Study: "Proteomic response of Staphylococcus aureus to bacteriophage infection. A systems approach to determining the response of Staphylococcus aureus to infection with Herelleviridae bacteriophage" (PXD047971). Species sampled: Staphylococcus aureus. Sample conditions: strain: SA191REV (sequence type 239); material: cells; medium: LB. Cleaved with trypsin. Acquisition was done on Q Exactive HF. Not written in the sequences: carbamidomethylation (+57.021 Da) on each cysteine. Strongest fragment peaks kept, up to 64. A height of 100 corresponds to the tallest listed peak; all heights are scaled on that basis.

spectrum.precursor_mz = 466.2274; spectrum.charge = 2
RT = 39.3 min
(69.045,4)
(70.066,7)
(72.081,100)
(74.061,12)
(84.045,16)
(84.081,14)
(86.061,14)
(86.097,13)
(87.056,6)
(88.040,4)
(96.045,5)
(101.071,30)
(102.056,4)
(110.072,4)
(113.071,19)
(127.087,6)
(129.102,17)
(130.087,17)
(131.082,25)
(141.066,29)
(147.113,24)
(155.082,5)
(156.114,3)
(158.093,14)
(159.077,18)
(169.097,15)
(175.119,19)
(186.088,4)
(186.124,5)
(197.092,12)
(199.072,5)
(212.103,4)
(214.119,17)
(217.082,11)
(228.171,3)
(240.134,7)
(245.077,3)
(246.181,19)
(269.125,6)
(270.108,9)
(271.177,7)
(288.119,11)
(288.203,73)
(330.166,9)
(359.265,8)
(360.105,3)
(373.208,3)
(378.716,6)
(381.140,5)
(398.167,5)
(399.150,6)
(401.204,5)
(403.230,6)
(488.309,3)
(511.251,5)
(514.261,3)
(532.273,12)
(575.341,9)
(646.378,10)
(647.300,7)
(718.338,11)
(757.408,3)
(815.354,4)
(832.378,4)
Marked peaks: 175.119 y1 +R, 288.203 y2 +L, 403.230 y3 +D, 532.273 y4 +E, 647.300 y5 +D, 718.338 y6 +A, 832.378 y7 +N, 214.119 b2 +VN, 158.093 y1-NH3, 271.177 y2-NH3, 514.261 y4-H2O, 815.354 y7-NH3, 197.092 b2-NH3, 186.124 a2, 186.088 internal NA, 217.082 internal DE-CO, 245.077 internal DE, 360.105 internal DED, 72.081 imm. V, 84.045 imm. E-H2O, 86.097 imm. L/I, 87.056 imm. N, 88.040 imm. D, 102.056 imm. E
Hits:
1) VNADEDLR - confident
Elemental formula: C37H62N12O16; Intensity explained: 47%; Backbone bonds with an ion: 7 of 7; Precursor neutral mass: 930.440 Da; Stretches of unproven order: none